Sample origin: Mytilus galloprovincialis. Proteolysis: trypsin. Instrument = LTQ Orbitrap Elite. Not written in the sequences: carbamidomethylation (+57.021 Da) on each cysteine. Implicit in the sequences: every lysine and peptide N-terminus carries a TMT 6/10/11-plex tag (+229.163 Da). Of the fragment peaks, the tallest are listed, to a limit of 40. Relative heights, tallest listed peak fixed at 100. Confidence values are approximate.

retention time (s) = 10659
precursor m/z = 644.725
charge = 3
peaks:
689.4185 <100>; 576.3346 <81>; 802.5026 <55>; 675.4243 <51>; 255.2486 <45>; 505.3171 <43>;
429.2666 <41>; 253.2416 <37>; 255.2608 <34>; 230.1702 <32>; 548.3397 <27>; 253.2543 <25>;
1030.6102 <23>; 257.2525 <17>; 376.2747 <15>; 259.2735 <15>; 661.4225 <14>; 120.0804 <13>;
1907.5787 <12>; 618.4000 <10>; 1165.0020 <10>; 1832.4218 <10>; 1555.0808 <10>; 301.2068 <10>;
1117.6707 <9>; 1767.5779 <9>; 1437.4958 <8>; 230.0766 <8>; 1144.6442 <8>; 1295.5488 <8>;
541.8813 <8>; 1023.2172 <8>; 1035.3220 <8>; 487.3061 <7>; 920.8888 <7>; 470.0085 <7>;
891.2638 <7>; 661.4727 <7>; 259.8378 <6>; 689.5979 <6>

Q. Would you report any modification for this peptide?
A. None to report.

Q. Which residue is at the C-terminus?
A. K, that is, lysine.

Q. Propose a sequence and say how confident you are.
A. AQFLLLDNLGIEK
Posterior probability: 99%

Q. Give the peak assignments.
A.
376.2747 → y1
505.3171 → y2
618.4000 → y3
675.4243 → y4
301.2068 → b1
429.2666 → b2
576.3346 → b3
689.4185 → b4
802.5026 → b5
1030.6102 → b7
1144.6442 → b8
487.3061 → y2-H2O
548.3397 → a3
661.4225 → a4
230.0766 → int DN
120.0804 → imm F
230.1702 → whole tag

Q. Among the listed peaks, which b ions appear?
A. b1, b2, b3, b4, b5, b7 and b8.

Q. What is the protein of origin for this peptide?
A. Homoserine O-acetyltransferase (MGAL_10B025243, A0A8B6F3M6), residues 224 to 236.

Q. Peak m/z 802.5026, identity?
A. You are looking at b5 at m/z 802.5026, which corresponds to the first 5 residues (AQFLL), charge 1+.